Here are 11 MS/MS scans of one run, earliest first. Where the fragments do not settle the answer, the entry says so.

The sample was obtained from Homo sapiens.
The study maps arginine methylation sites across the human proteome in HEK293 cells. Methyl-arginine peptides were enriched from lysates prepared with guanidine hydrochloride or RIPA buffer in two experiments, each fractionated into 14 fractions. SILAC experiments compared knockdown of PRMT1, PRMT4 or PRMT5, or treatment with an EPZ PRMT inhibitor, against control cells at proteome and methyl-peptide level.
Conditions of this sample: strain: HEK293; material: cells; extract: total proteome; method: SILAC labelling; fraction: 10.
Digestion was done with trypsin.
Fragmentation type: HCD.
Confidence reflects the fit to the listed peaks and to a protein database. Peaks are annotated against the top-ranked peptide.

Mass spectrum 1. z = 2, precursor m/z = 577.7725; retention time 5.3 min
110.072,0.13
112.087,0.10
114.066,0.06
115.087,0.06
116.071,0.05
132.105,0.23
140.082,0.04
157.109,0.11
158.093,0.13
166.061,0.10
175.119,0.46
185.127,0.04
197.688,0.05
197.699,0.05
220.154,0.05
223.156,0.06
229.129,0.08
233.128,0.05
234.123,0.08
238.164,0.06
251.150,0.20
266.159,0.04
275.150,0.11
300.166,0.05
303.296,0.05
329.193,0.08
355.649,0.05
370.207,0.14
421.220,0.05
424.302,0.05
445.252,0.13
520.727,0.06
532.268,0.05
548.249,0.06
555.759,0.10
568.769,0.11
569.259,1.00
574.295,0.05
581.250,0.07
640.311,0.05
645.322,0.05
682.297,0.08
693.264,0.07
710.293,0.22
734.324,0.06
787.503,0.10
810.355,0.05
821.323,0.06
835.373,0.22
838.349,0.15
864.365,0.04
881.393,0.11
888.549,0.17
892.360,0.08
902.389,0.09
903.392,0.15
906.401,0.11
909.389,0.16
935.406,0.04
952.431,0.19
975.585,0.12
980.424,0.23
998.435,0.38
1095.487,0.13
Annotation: 112.09 = imm(R-17), 157.11 = y1-18, 158.09 = y1-17, 175.12 = y1, 229.13 = y2-17, 300.17 = y3-17, 355.65 = b5^2, 421.22 = b3, 445.25 = y4, 568.77 = prec-18^2, 569.26 = prec-17^2, 574.30 = y5, 581.25 = b4, 682.30 = a5, 693.26 = b5-17, 710.29 = b5, 734.32 = y6, 810.36 = a6, 821.32 = b6-17, 835.37 = y7, 838.35 = b6, 881.39 = a7, 892.36 = b7-17, 909.39 = b7, 952.43 = a8, 980.42 = b8, 998.44 = y8
Possible sequences: {"RYTC(+57.02)EQAAR": "99%"}
Elemental formula: C46H75N17O16S; Calculated mass: 1153.5298 Da; Matched intensity: 59%; Bonds covered: 8 of 8; Stretches of unproven order: none

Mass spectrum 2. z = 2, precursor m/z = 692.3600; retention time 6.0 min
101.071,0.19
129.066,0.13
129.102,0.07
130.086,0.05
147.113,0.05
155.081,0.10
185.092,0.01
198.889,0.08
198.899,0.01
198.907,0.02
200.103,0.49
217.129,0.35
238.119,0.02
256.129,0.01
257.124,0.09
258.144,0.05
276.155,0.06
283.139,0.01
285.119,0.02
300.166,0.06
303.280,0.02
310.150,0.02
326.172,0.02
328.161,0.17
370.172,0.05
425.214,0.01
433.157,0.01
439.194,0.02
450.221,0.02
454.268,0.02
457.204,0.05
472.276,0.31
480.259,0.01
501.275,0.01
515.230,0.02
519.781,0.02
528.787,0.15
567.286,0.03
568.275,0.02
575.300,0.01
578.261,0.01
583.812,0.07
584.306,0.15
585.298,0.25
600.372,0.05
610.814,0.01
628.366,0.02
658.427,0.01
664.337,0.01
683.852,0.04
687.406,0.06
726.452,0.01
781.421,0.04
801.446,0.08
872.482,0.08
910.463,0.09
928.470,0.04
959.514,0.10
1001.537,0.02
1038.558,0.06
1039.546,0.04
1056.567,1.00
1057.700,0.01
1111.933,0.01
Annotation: 101.07 = a2, 129.07 = b2, 129.10 = y1-18, 130.09 = y1-17, 147.11 = y1, 185.09 = PS internal, 200.10 = b3, 238.12 = PSA-18 internal, 256.13 = PSA internal, 257.12 = GAQ internal, 258.14 = y2-18, 276.16 = y2, 300.17 = a4, 310.15 = b4-18, 326.17 = PVE internal, 328.16 = b4, 370.17 = PSAN internal, 425.21 = b5, 454.27 = y4-18, 457.20 = PSANS internal, 472.28 = y4, 480.26 = y9^2, 519.78 = y10-18^2, 528.79 = y10^2, 583.81 = y11-18^2, 584.31 = y11-17^2, 585.30 = PSANSK internal, 600.37 = y5, 683.85 = prec-17^2, 687.41 = y6, 801.45 = y7, 872.48 = y8, 959.51 = y9, 1038.56 = y10-18, 1039.55 = y10-17, 1056.57 = y10
Possible sequences: {"AGAQPSANSKPVEK": "90%"}
Elemental formula: C58H98N18O21; Calculated mass: 1382.7154 Da; Matched intensity: 80%; Bonds covered: 11 of 13; Stretches of unproven order: A1-G2, P11-V12

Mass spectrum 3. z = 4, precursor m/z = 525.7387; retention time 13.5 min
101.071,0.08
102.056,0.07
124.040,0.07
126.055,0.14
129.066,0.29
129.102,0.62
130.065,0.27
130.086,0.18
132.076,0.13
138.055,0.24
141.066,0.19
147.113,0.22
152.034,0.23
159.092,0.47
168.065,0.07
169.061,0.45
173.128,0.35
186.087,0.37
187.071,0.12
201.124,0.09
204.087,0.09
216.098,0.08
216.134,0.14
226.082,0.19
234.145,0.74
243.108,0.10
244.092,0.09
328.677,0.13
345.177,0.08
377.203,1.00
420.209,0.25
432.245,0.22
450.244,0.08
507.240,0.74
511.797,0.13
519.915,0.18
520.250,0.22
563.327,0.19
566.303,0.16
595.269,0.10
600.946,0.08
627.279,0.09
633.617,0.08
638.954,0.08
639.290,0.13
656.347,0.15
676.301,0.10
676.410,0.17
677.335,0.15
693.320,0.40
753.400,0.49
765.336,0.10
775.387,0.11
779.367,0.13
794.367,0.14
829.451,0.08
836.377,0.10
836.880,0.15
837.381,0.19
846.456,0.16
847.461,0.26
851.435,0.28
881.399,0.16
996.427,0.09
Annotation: 101.07 = imm(Q), 102.06 = imm(E), 129.10 = y1-18, 130.09 = y1-17, 147.11 = y1, 159.09 = imm(W), 169.06 = b2-17, 186.09 = b2, 216.13 = y2-18, 234.15 = y2, 345.18 = y3-18, 420.21 = y4, 507.24 = y5, 519.92 = y14^3, 520.25 = y14^3 13C, 600.95 = y16^3, 638.95 = y17^3, 639.29 = y17^3 13C, 693.32 = y6, 779.37 = y14^2, 794.37 = y7, 836.88 = y15^2, 837.38 = y15^2 13C, 881.40 = y8, 996.43 = y9
Possible sequences: {"GQNQDYRGGKN(+0.98)STWSGESK": "99%"}
Elemental formula: C86H130N28O34; Calculated mass: 2098.9304 Da; Matched intensity: 47%; Bonds covered: 12 of 18; Stretches of unproven order: G1-Q2, Y6-K10, G16-E17

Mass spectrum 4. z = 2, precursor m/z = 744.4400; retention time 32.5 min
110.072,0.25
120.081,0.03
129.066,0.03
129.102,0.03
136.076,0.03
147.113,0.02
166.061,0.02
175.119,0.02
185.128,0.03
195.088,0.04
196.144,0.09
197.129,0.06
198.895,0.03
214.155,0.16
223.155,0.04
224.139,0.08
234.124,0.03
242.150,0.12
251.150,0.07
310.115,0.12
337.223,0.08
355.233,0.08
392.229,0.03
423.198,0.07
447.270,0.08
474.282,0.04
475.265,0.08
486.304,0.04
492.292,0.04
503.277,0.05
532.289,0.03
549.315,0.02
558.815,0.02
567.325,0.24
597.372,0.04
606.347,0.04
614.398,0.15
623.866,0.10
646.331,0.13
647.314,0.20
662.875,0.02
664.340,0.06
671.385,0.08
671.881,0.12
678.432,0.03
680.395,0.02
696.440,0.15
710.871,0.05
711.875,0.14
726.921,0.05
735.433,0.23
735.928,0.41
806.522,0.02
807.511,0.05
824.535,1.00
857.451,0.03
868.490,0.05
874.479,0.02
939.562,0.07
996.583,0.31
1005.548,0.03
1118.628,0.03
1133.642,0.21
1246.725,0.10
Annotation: 110.07 = imm(H), 129.10 = y1-18, 147.11 = y1, 195.09 = HG internal, 214.16 = a2, 223.16 = LH-28 internal, 224.14 = b2-18, 242.15 = b2, 251.15 = LH internal, 310.12 = HGD internal, 337.22 = b3-18, 355.23 = b3, 423.20 = LHGD internal, 474.28 = b4-18, 475.27 = b4-17, 492.29 = b4, 532.29 = b5-17, 549.32 = b5, 558.82 = y10-17^2, 567.33 = y10^2, 597.37 = y5-17, 614.40 = y5, 623.87 = y11^2, 646.33 = b6-18, 647.31 = b6-17, 662.88 = b12-17^2, 664.34 = b6, 671.39 = b12^2, 671.88 = b12^2 13C, 678.43 = PLPLTR internal, 735.43 = prec-18^2, 735.93 = prec-17^2, 806.52 = y7-18, 807.51 = y7-17, 824.54 = y7, 857.45 = b8-17, 874.48 = b8, 939.56 = y8, 996.58 = y9, 1133.64 = y10, 1246.73 = y11
Possible sequences: {"QILHGDPLPLTRK": "99%"}
Elemental formula: C67H114N20O18; Calculated mass: 1486.8620 Da; Matched intensity: 82%; Bonds covered: 7 of 12; Stretches of unproven order: Q1-I2, P7-L8, P9-R12

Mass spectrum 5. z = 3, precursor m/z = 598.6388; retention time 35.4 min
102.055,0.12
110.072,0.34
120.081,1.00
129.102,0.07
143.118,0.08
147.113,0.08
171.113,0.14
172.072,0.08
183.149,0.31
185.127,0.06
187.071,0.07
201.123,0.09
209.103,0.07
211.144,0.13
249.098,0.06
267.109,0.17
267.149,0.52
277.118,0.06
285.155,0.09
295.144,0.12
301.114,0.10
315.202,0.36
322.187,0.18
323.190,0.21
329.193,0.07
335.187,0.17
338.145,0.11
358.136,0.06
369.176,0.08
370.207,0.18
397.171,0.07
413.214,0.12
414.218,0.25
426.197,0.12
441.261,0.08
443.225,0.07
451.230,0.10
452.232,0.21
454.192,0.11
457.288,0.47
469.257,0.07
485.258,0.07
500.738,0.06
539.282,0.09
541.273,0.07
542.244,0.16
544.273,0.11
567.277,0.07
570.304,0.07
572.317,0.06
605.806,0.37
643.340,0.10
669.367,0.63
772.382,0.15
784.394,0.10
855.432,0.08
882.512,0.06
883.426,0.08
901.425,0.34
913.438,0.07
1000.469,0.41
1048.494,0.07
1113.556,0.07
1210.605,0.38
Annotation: 102.06 = imm(E), 129.10 = y1-18, 143.12 = a2, 147.11 = y1, 171.11 = b2, 285.16 = NGL internal, 301.11 = GEN internal, 335.19 = y6^2, 358.14 = GENG internal, 397.17 = b4-17, 454.19 = b5-17, 457.29 = y4, 500.74 = y9^2, 542.24 = PISED internal, 567.28 = b6-17, 572.32 = y5, 605.81 = y11^2, 669.37 = y6, 784.39 = y7, 913.44 = y8, 1000.47 = y9, 1113.56 = y10, 1210.61 = y11
Possible sequences: {"LGENGLPISEDPDGPRK": "99%"}
Elemental formula: C76H124N22O28; Calculated mass: 1792.8955 Da; Matched intensity: 38%; Bonds covered: 10 of 16; Stretches of unproven order: L1-G2, E3-L6, G14-R16

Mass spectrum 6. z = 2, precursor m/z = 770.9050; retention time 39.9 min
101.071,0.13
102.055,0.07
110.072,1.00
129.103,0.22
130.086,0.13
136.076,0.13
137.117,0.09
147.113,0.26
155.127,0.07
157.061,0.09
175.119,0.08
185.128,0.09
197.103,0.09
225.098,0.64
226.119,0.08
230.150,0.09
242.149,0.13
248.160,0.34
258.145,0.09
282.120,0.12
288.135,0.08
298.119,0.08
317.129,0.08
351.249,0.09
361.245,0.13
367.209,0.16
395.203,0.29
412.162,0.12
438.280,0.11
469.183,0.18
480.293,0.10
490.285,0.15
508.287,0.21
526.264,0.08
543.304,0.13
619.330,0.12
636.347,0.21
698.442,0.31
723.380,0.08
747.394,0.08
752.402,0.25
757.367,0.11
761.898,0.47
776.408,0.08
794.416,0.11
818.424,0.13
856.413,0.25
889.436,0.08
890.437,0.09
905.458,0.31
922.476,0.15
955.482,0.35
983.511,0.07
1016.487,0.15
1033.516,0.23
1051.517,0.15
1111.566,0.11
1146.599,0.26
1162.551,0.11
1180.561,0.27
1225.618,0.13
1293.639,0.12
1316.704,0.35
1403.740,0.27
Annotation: 101.07 = imm(Q), 102.06 = imm(E), 110.07 = imm(H), 129.10 = y1-18, 130.09 = y1-17, 147.11 = y1, 197.10 = a2, 225.10 = b2, 230.15 = y2-18, 242.15 = LQ internal, 248.16 = y2, 258.15 = SGL internal, 282.12 = b3, 361.25 = y3, 367.21 = a4, 395.20 = b4, 480.29 = a5, 490.29 = y4, 508.29 = b5, 526.26 = b10^2, 619.33 = y5, 636.35 = b6, 723.38 = b7, 747.39 = y6, 761.90 = prec-18^2, 776.41 = b8-18, 794.42 = b8, 818.42 = y7, 905.46 = y8, 922.48 = b9, 1016.49 = y9-17, 1033.52 = y9, 1051.52 = b10, 1146.60 = y10, 1162.55 = b11-18, 1180.56 = b11, 1293.64 = b12, 1316.70 = y12, 1403.74 = y13
Possible sequences: {"HSGLLQSAQEELTK": "99%"}
Elemental formula: C65H109N19O24; Calculated mass: 1539.7893 Da; Matched intensity: 71%; Bonds covered: 13 of 13; Stretches of unproven order: none

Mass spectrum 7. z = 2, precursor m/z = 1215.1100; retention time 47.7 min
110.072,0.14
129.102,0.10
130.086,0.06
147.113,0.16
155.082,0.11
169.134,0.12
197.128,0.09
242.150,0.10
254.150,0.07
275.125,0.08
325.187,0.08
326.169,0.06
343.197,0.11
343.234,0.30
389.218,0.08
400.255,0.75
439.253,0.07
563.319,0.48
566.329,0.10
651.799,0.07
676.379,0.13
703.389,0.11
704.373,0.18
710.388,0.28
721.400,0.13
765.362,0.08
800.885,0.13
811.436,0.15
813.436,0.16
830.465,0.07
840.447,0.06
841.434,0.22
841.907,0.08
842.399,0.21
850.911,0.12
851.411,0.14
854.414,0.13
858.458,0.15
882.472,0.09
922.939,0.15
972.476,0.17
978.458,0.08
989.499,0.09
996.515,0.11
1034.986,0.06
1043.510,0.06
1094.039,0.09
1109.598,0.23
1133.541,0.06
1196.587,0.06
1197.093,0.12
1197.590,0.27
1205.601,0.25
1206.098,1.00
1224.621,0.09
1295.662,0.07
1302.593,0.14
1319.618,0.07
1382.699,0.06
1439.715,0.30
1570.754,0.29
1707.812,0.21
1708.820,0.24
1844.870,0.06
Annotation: 110.07 = imm(H), 129.10 = y1-18, 130.09 = y1-17, 147.11 = y1, 155.08 = GP internal, 169.13 = PV-28 internal, 197.13 = PV internal, 242.15 = b2, 254.15 = GPV internal, 275.13 = HH internal, 325.19 = b3-18, 326.17 = b3-17, 343.20 = b3, 343.23 = y3, 400.26 = y4, 439.25 = b4-17, 563.32 = y5, 566.33 = b5-18, 651.80 = b12-17^2, 703.39 = b6-18, 704.37 = b6-17, 710.39 = y6, 721.40 = b6, 765.36 = b14-17^2, 800.89 = b15-17^2, 811.44 = y7, 830.47 = a7, 840.45 = b7-18, 841.43 = b7-17, 850.91 = b16-18^2, 851.41 = b16-17^2, 854.41 = y16^2, 858.46 = b7, 882.47 = y8, 922.94 = y17^2, 972.48 = b8-17, 978.46 = y18-17^2, 989.50 = b8, 996.52 = y9, 1034.99 = b19-17^2, 1094.04 = y20^2, 1109.60 = y10, 1205.60 = prec-18^2, 1206.10 = prec-17^2, 1224.62 = y11, 1295.66 = y12, 1302.59 = b12-17, 1319.62 = b12, 1382.70 = y13, 1439.72 = y14, 1570.75 = y15, 1707.81 = y16, 1708.82 = y16 13C, 1844.87 = y17
Possible sequences: {"QLTLQHHMGSADLNATFYGPVK with an M+1 precursor": "90%"}
Elemental formula: C108H166N30O32S; Calculated mass: 2427.2005 Da; Matched intensity: 88%; Bonds covered: 18 of 21; Stretches of unproven order: Q1-L2, L4-Q5, P20-V21

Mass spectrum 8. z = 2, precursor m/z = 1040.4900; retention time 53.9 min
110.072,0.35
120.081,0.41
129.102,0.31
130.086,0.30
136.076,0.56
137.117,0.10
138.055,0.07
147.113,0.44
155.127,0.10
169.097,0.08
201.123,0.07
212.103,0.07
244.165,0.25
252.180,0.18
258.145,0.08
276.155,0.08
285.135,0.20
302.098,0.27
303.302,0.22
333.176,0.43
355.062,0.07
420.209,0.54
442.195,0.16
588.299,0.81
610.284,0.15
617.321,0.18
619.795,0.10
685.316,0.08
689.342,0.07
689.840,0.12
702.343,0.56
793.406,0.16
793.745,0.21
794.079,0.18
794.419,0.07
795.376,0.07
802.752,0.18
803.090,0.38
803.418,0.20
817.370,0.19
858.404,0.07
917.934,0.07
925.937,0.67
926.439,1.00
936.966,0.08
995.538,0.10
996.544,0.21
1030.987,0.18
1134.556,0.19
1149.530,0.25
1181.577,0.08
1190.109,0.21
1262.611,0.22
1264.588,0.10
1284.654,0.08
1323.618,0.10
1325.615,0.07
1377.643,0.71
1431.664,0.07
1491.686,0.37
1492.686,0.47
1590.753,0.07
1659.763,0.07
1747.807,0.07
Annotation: 120.08 = imm(F), 129.10 = y1-18, 130.09 = y1-17, 136.08 = imm(Y), 147.11 = y1, 169.10 = PA internal, 201.12 = a2, 212.10 = NP internal, 258.15 = y2-18, 276.16 = y2, 333.18 = y3, 420.21 = y4, 442.20 = PASGE internal, 588.30 = y6, 685.32 = y7-17, 689.34 = y12^2, 689.84 = y12^2 13C, 702.34 = y7, 795.38 = y14^2, 817.37 = y8, 858.40 = b7, 925.94 = y16^2, 926.44 = y16^2 13C, 1030.99 = prec-18^2, 1134.56 = b9, 1262.61 = b10, 1377.64 = b11, 1491.69 = b12, 1492.69 = b12 13C, 1659.76 = b14
Possible sequences: {"LDFNPDRYLQDNPASGEK with an M+1 precursor": "90%"}
Elemental formula: C90H135N25O32; Calculated mass: 2077.9705 Da; Matched intensity: 64%; Bonds covered: 12 of 17; Stretches of unproven order: L1-D2, F3-N4, P5-D6, Y8-L9, P13-A14

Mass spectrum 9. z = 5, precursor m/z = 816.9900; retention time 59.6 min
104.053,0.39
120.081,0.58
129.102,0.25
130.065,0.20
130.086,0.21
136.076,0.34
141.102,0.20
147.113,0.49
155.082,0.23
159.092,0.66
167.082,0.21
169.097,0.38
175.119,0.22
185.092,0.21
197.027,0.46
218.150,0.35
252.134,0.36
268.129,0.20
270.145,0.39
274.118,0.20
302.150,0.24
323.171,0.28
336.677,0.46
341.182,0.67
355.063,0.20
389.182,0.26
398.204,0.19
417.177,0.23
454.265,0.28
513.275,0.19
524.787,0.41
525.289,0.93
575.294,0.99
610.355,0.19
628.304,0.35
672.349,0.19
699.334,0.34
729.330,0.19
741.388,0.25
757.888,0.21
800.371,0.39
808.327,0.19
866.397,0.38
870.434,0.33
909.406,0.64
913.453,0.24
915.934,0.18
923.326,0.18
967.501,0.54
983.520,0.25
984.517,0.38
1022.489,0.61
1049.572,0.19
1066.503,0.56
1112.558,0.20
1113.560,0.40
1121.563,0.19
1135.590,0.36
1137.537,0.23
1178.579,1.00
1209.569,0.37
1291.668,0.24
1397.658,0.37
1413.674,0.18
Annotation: 104.05 = imm(M), 120.08 = imm(F), 136.08 = imm(Y), 175.12 = y1, 302.15 = PGF internal, 336.68 = b6^2, 575.29 = b5, 672.35 = b6, 699.33 = y11^2, 729.33 = y5, 800.37 = y6, 866.40 = y14^2, 913.45 = y7, 915.93 = y15^2, 967.50 = b9, 1066.50 = y18^2, 1135.59 = b11, 1137.54 = y9, 1397.66 = y11
Possible sequences: {"RPSYAPPPTPAPATQ(+0.98)MPSTPGFVGYNPYSHLAYNNYR": "55%", "RPSYAPPPTPAPATQMPSTPGFVGYNPYSHLAYNNYR with an M+1 precursor": "35%"}
Apparently also in the isolation window: PATAIGVIGNFTDAER (2+, m/z 816.42): 169.10 = b2, 270.15 = b3, 341.18 = b4, 454.27 = b5, 610.36 = b7, 909.41 = y8, 1022.49 = y9, 1121.56 = y10, 1178.58 = y11, 1291.67 = y12

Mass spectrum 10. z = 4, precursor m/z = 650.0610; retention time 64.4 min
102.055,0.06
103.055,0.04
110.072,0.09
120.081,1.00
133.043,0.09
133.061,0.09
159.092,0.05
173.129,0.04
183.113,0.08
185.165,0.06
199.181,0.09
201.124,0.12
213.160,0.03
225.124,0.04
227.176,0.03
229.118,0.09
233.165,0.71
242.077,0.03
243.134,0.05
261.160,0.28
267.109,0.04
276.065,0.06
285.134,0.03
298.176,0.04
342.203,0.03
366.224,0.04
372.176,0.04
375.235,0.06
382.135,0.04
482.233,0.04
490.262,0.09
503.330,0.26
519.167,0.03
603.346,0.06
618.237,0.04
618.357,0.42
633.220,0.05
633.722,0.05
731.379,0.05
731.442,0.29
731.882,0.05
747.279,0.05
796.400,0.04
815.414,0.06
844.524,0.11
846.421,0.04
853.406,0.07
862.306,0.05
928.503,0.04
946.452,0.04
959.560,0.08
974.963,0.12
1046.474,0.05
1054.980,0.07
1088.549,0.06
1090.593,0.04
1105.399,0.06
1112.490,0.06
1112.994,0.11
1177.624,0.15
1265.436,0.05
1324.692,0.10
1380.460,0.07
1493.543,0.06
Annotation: 102.06 = imm(E), 110.07 = imm(H), 120.08 = imm(F), 133.04 = imm(C(cam)), 159.09 = imm(W), 173.13 = SL-28 internal, 183.11 = SL-18 internal, 199.18 = LL-28 internal, 201.12 = SL internal, 227.18 = LL internal, 229.12 = LD internal, 233.17 = a2, 261.16 = b2, 267.11 = EH internal, 276.07 = DC(+57.02) internal, 285.13 = HF internal, 342.20 = LLD internal, 366.22 = y6^2, 382.14 = DEH internal, 503.33 = y4, 519.17 = DC(+57.02)GW internal, 618.36 = y5, 731.38 = y12^2, 731.44 = y6, 731.88 = y12^2 13C, 844.52 = y7, 853.41 = y14^2, 946.45 = y15^2, 959.56 = y8, 974.96 = y16^2, 1046.47 = y17-17^2, 1054.98 = y17^2, 1090.59 = y9, 1112.49 = y18^2, 1112.99 = y18^2 13C, 1177.62 = y10, 1324.69 = y11
Possible sequences: {"FLLDC(+57.02)GWDEHFSMDIIDSLRK": "99%"}
Elemental formula: C116H173N29O35S2; Calculated mass: 2596.2090 Da; Matched intensity: 79%; Bonds covered: 15 of 20; Stretches of unproven order: F1-L2, D8-E9, S18-K21

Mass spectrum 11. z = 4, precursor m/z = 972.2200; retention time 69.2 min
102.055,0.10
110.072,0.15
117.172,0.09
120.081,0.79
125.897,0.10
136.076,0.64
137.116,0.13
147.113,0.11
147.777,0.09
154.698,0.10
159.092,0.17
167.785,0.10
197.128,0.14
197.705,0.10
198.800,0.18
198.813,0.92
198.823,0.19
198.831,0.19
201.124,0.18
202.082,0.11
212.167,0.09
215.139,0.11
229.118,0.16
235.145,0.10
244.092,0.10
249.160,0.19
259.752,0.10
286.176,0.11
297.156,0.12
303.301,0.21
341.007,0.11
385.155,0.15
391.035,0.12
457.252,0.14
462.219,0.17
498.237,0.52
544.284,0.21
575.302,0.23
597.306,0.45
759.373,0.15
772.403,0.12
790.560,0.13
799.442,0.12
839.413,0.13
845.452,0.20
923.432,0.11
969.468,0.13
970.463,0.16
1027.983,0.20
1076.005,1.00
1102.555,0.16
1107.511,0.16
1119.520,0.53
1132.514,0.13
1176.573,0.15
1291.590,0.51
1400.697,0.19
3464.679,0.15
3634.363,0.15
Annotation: 102.06 = imm(E), 110.07 = imm(H), 120.08 = imm(F), 136.08 = imm(Y), 147.11 = y1, 197.13 = b2-18, 215.14 = b2, 286.18 = TLA internal, 462.22 = y4, 575.30 = y5, 772.40 = b8, 839.41 = y7, 1076.01 = y19^2, 1119.52 = y20^2, 1400.70 = y12
Possible sequences: {"LTLAC(+57.02)GGVALNSFDDLSPDC(+57.02)LGHAGLVYEYTLGEEK with an M+1 precursor": "85%"}
Elemental formula: C170H262N42O58S2; Calculated mass: 3883.8285 Da; Matched intensity: 36%; Bonds covered: 9 of 35; Stretches of unproven order: L1-T2, L3-V8, A9-L16, P18-A24, G25-E29, Y30-T31, G33-E35